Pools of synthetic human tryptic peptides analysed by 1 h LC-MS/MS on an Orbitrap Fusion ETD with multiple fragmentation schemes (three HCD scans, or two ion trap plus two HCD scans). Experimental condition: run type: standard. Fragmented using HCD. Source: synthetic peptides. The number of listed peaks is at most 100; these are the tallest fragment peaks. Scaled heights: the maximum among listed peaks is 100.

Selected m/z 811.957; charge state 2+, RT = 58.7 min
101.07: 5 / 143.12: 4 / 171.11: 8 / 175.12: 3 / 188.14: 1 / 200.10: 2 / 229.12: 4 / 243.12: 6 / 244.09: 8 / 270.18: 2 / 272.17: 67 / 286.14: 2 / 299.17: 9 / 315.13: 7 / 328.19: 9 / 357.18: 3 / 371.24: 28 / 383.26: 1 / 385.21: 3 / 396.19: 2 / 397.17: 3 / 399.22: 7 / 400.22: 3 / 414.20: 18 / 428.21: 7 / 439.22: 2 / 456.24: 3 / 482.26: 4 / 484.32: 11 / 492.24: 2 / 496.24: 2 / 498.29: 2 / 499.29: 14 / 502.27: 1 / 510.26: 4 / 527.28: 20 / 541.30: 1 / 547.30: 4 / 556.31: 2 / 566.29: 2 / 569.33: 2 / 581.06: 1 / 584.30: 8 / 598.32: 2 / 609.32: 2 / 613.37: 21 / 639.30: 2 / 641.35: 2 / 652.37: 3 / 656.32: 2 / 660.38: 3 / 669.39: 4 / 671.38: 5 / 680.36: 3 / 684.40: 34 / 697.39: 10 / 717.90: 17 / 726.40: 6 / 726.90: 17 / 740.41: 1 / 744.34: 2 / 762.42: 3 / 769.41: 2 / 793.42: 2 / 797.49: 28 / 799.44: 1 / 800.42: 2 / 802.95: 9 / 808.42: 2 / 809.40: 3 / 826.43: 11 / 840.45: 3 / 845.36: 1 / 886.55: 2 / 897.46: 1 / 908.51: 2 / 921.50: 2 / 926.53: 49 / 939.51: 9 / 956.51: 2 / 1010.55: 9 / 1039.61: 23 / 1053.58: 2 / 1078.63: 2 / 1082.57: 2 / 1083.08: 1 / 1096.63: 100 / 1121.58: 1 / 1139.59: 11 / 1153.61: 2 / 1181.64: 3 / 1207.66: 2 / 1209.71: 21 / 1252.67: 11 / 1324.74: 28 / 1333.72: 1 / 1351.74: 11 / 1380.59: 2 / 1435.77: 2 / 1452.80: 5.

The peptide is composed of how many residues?
Peptide length = 15 residues.

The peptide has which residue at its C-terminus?
Arginine, written R.

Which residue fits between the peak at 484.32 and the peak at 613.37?
A gap of 129.05 fits glutamate (E), residue mass 129.04.

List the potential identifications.
VAQDLGLELAELVPR
Estimated confidence: 99%
Alternative assignments: none close

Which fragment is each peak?
101.07: imm Q; 143.12: a2; 171.11: b2; 175.12: y1; 200.10: internal AQ; 229.12: internal DL; 244.09: internal QD; 272.17: y2; 286.14: internal DLG; 299.17: b3; 315.13: internal AQD; 357.18: internal QDL; 371.24: y3; 396.19: b4-H2O; 397.17: b4-NH3; 399.22: internal DLGL; 414.20: b4; 428.21: internal AQDL; 484.32: y4; 499.29: a5; 510.26: b5-NH3; 527.28: b5; 556.31: a6; 566.29: b6-H2O; 584.30: b6; 613.37: y5; 669.39: a7; 680.36: b7-NH3; 684.40: y6; 697.39: b7; 717.90: y13-H2O 2+; 726.90: y13 2+; 762.42: y14 2+; 797.49: y7; 802.95: prec-H2O 2+; 808.42: b8-H2O; 809.40: b8-NH3; 826.43: b8; 908.51: y8-H2O; 921.50: b9-H2O; 926.53: y8; 939.51: b9; 1010.55: b10; 1039.61: y9; 1078.63: y10-H2O; 1096.63: y10; 1121.58: b11-H2O; 1139.59: b11; 1209.71: y11; 1252.67: b12; 1324.74: y12; 1333.72: b13-H2O; 1351.74: b13; 1435.77: y13-NH3; 1452.80: y13

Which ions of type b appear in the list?
b2, b3, b4, b5, b6, b7, b8, b9, b10, b11, b12 and b13.

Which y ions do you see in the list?
y1, y2, y3, y4, y5, y6, y7, y8, y9, y10, y11, y12, y13 and y14.